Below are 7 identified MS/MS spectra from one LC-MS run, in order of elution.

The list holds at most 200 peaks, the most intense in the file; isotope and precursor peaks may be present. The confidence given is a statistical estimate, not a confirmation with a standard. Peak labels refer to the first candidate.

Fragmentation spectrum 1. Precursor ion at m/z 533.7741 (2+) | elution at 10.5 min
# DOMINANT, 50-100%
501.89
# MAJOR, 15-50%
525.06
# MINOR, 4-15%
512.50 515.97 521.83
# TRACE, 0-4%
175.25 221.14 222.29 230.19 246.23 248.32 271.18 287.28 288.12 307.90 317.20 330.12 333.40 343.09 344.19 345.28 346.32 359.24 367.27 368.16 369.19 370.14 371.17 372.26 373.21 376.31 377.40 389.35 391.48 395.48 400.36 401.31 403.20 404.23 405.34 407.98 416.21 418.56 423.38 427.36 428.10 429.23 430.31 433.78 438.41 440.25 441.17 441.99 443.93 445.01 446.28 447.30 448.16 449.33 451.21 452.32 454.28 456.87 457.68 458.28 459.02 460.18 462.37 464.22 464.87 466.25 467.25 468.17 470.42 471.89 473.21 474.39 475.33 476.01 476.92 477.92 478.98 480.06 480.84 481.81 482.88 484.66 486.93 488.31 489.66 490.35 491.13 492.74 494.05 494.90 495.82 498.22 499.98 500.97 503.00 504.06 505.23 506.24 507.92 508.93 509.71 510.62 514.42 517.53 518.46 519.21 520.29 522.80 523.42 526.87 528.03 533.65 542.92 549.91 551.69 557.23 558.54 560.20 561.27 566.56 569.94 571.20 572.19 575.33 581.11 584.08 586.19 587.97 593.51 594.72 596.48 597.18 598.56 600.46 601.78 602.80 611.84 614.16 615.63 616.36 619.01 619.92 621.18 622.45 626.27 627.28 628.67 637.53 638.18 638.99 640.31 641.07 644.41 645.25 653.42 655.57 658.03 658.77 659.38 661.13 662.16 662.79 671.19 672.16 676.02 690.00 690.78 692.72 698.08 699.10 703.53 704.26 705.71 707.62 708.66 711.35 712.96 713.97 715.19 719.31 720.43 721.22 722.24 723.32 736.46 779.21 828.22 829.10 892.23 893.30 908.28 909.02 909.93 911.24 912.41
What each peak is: 722.24 y6, 723.32 y6 iso1
Interpretation: [+229.1629]-DM[+15.9949]ESALR
Reliability: very likely, 90%
Theoretical neutral mass: 1065.5327 Da; Backbone bonds with an ion: 1 of 6

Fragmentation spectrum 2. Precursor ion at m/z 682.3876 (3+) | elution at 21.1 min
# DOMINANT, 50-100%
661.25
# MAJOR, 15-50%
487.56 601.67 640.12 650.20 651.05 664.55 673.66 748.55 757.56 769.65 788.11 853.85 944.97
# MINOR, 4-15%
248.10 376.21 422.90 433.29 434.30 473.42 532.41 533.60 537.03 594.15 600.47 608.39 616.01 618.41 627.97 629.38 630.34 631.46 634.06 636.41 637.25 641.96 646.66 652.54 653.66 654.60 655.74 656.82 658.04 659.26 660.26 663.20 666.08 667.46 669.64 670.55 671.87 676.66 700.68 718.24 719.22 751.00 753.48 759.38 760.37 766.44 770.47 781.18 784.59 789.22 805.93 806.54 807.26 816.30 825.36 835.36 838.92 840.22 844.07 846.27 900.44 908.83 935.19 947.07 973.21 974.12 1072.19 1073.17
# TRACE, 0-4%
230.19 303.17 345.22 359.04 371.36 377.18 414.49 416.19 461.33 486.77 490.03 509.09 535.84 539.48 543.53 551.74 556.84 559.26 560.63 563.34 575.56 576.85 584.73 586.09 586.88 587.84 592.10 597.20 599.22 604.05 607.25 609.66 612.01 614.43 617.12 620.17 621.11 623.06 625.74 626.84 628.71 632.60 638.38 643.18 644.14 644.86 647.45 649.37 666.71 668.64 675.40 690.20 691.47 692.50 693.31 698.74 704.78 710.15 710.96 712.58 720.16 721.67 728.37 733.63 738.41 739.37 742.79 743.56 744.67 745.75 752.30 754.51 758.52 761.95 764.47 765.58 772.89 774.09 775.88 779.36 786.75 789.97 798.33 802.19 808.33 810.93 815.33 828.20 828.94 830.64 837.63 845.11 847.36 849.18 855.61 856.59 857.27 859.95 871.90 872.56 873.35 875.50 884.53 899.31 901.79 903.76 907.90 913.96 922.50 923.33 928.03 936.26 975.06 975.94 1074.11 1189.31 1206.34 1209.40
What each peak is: 376.21 y1 +K[+229.1629], 433.29 y2 +G, 532.41 y3 +V, 661.25 y4 +E, 718.24 y5 +G, 601.67 y9++, 487.56 b4++, 600.47 b6++ +PE, 664.55 b7++ +Q, 757.56 b9++ +GE, 807.26 b10++ +V, 748.55 b9-H2O++, 676.66 precursor-H2O+++, 434.30 y2 iso1, 533.60 y3 iso1, 719.22 y5 iso1
Interpretation: [+229.1629]-EK[+229.1629]QEPEQGEVGK[+229.1629]
Reliability: near certain, 99%
Theoretical neutral mass: 2044.1409 Da; Backbone bonds with an ion: 8 of 11

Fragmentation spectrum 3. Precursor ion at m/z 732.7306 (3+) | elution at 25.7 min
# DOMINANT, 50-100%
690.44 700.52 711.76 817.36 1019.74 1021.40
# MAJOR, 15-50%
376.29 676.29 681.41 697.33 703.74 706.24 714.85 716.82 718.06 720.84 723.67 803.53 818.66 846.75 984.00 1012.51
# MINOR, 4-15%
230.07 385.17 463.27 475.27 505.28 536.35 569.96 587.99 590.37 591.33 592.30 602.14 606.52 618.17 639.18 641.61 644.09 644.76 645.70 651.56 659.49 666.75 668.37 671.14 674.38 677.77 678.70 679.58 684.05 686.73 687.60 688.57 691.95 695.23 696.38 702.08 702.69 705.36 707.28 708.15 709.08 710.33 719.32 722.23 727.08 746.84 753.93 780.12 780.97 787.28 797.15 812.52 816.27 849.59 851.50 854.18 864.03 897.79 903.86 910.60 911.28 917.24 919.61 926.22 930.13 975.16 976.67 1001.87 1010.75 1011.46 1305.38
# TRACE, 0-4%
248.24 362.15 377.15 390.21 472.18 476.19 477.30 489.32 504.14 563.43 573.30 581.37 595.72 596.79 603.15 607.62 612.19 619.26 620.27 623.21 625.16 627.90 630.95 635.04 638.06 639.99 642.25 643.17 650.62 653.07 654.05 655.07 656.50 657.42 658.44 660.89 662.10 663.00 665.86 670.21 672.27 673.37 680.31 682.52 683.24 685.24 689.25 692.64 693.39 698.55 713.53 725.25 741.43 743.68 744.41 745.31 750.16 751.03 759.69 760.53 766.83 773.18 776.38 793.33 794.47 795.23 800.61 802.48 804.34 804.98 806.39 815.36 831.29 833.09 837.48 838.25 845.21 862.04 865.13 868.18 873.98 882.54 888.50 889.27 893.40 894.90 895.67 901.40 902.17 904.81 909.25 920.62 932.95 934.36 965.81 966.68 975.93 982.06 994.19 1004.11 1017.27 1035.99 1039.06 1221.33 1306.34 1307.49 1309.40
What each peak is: 376.29 y1 +K[+229.1629], 505.28 y2 +E, 592.30 y3 +S, 817.36 y5 +PQ, 587.99 y6++ +K[+229.1629], 803.53 y10++, 536.35 y10+++, 903.86 y12++ +NS, 390.21 b1 +[+229.1629]-C[+57.0215], 591.33 b3 +NS, 690.44 b8++, 846.75 b11++ +PQS, 681.41 b8-H2O++, 676.29 a4, 377.15 y1 iso1
Interpretation: [+229.1629]-C[+57.0215]NSLC[+57.0215]GTK[+229.1629]PQSEK[+229.1629]
Reliability: near certain, 99%
Theoretical neutral mass: 2195.1647 Da; Backbone bonds with an ion: 7 of 12

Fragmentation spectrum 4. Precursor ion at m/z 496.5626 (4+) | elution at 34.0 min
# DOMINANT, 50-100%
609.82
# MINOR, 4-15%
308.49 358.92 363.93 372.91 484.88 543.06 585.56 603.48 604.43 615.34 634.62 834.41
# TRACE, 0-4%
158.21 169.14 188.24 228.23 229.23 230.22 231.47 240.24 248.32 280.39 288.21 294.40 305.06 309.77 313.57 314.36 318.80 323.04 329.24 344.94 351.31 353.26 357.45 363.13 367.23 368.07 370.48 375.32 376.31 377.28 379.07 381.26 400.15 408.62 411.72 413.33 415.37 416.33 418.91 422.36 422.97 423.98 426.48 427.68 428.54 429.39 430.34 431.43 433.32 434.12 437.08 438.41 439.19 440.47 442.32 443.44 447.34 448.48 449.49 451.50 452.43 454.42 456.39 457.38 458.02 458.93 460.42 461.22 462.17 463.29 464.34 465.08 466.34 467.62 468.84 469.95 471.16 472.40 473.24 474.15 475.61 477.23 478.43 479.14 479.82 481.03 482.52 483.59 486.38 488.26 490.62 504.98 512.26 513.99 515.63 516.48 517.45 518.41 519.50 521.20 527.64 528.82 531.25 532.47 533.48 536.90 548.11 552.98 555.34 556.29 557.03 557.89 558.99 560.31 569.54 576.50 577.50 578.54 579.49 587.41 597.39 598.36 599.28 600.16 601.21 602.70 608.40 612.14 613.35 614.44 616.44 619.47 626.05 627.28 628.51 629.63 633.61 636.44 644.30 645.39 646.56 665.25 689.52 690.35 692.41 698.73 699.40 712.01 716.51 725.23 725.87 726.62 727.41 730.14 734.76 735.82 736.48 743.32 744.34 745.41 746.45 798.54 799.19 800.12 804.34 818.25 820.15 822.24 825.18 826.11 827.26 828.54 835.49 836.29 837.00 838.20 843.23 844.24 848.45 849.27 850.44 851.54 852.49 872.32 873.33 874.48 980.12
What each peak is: 376.31 y1 +K[+229.1629], 488.26 y4++ +ELK[+229.1629], 552.98 y5++ +E, 634.62 y6++ +Y, 504.98 b4++, 569.54 b5++ +E, 377.28 y1 iso1
Interpretation: [+229.1629]-K[+229.1629]EYEELK[+229.1629]K[+229.1629]
Reliability: very likely, 90%
Theoretical neutral mass: 1982.2224 Da; Backbone bonds with an ion: 5 of 7

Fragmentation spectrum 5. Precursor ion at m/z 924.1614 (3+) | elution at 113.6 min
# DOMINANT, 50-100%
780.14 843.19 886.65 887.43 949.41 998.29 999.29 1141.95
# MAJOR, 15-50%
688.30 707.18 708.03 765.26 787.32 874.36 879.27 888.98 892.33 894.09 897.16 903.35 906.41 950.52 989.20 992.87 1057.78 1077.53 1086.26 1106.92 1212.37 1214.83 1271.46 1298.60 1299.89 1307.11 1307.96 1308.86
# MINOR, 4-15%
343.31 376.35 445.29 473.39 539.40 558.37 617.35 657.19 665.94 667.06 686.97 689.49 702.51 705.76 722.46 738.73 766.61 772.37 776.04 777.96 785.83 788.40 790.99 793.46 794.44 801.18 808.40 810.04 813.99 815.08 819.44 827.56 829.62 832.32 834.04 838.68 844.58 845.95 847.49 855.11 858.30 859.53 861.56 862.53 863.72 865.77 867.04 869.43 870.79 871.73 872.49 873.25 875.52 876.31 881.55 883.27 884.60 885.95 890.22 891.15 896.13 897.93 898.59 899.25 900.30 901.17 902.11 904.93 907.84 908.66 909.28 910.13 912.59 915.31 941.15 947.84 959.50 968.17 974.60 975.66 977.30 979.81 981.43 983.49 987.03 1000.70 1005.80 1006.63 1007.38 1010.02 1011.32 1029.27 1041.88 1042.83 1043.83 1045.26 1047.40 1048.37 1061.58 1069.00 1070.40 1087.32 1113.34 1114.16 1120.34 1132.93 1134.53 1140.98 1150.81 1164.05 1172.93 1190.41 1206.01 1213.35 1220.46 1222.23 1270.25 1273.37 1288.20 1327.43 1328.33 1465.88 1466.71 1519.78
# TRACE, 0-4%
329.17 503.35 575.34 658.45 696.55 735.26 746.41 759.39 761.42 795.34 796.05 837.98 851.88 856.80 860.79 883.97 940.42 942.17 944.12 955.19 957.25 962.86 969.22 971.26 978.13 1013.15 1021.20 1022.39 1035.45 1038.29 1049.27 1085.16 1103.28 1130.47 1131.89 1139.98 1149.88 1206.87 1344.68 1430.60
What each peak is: 657.19 y6, 998.29 y9 +GFH, 1113.34 y10 +D, 1212.37 y11 +V, 1327.43 y12 +D, 843.19 y13++ +K[+229.1629], 900.30 y14++ +D, 949.41 y15++ +P, 992.87 y16++ +S, 1041.88 y17++ +V, 1077.53 y18++ +A, 1134.53 y19++ +N, 1214.83 y20++ +C[+57.0215], 688.30 b4, 787.32 b5 +V, 874.36 b6 +S, 1086.26 b8 +PD, 780.14 b10++ +K[+229.1629]D, 829.62 b11++ +V, 887.43 b12++ +D, 915.31 b13++ +G, 989.20 b14++ +F, 1057.78 b15++ +H, 1106.92 b16++ +V, 1298.60 b20++, 906.41 b13-H2O++, 689.49 b4 iso1, 788.40 b5 iso1, 875.52 b6 iso1, 999.29 y9 iso1, 1087.32 b8 iso1, 1114.16 y10 iso1, 1213.35 y11 iso1
Interpretation: [+229.1629]-IC[+57.0215]NAVSPDK[+229.1629]DVDGFHVINVGR
Reliability: near certain, 99%
Theoretical neutral mass: 2769.4638 Da; Backbone bonds with an ion: 17 of 20

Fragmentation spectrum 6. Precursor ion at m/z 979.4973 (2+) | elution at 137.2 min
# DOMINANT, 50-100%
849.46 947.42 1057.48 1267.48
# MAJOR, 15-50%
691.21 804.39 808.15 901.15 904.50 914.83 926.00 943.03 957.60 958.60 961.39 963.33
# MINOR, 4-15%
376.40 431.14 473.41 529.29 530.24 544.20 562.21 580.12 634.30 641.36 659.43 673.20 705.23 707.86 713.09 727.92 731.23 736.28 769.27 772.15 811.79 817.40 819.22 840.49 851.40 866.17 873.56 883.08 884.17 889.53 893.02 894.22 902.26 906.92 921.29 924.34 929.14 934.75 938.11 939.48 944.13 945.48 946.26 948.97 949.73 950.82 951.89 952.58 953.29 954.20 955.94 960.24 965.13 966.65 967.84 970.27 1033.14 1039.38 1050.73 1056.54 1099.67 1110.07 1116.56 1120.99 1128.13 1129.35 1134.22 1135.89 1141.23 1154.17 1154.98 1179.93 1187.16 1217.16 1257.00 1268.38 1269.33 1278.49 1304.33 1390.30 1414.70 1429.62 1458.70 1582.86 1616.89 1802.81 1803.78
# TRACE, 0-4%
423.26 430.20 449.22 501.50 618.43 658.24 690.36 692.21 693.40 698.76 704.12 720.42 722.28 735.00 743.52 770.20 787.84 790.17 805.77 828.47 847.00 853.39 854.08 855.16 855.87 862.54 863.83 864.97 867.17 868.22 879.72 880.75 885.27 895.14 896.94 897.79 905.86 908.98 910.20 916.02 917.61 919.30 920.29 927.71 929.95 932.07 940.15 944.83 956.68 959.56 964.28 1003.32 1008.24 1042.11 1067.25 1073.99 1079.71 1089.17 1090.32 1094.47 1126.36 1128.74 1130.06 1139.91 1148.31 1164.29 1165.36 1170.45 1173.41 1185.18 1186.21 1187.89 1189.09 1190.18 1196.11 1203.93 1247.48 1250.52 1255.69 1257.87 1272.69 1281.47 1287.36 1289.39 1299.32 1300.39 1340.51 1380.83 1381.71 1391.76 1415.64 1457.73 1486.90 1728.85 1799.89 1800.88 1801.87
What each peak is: 376.40 y1 +K[+229.1629], 804.39 y5, 1057.48 y8 +PGV, 1170.45 y9 +L, 1267.48 y10 +P, 1414.70 y11 +M[+15.9949], 707.86 y11++, 849.46 y14++ +PDA, 914.83 y15++ +M, 691.21 b6, 901.15 b8 +PL, 1154.17 b11 +PGV, 1340.51 b13 +GE, 692.21 b6 iso1, 902.26 b8 iso1, 1154.98 b11 iso1, 1268.38 y10 iso1, 1415.64 y11 iso1
Interpretation: [+42.0106]-SMPDAM[+15.9949]PLPGVGEELK[+229.1629]
Reliability: very likely, 95%
Theoretical neutral mass: 1956.9739 Da; Backbone bonds with an ion: 9 of 15

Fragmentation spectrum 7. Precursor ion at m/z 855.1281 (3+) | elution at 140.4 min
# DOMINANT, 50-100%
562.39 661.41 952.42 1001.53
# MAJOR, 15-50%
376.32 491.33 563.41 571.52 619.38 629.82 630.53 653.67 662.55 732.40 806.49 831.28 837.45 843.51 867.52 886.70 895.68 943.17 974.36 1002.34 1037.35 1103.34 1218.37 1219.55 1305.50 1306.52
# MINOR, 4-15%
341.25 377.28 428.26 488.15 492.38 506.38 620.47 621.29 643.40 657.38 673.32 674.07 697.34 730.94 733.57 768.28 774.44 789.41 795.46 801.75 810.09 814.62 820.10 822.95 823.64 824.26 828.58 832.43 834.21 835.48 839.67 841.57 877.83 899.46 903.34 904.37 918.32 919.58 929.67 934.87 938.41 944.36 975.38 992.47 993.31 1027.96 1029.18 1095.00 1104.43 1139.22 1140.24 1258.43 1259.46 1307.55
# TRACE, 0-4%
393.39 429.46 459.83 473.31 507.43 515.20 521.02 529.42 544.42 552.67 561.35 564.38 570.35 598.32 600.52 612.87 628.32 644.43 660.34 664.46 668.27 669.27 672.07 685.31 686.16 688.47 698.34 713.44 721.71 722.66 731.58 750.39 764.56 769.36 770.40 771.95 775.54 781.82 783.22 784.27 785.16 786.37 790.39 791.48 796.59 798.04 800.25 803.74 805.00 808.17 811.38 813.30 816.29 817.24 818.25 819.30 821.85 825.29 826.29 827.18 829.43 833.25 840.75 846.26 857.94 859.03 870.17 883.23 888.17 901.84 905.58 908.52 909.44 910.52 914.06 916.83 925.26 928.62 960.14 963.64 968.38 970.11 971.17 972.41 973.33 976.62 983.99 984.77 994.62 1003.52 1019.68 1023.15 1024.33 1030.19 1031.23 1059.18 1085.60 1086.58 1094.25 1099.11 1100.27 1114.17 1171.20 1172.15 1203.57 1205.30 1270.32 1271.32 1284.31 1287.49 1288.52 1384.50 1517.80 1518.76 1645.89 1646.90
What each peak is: 376.32 y1 +K[+229.1629], 491.33 y2 +D, 562.39 y3 +A, 661.41 y4 +V, 774.44 y5 +I, 918.32 y7 +SG, 629.82 y10++ +PDQ, 673.32 y11++ +S, 506.38 b2 +[+229.1629]-YL, 619.38 b3 +L, 732.40 b4 +L, 789.41 b5 +G, 903.34 b6 +N, 974.36 b7 +A, 1305.50 b10 +EDS, 653.67 b10++, 1517.80 b12 +PD, 895.68 b15++ +QSG, 952.42 b16++ +I, 1001.53 b17++ +V, 1037.35 b18++ +A, 886.70 b15-H2O++, 943.17 b16-H2O++, 992.47 b17-H2O++, 1027.96 b18-H2O++, 831.28 y6 or y14++, 377.28 y1 iso1, 492.38 y2 iso1, 563.41 y3 iso1, 662.55 y4 iso1, 733.57 b4 iso1, 775.54 y5 iso1, 790.39 b5 iso1, 904.37 b6 iso1, 975.38 b7 iso1, 1306.52 b10 iso1, 1518.76 b12 iso1
Interpretation: [+229.1629]-YLLLGNAEDSPDQSGIVADK[+229.1629]
Reliability: near certain, 99%
Theoretical neutral mass: 2562.3583 Da; Backbone bonds with an ion: 15 of 19

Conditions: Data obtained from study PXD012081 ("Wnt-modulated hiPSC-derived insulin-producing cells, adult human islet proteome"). The sample under study is from Homo sapiens. Cleavage enzyme: trypsin. Fragment spectra were generated by CID and measured on Orbitrap Fusion. Fragment masses are of low resolution, good to about 0.5 m/z.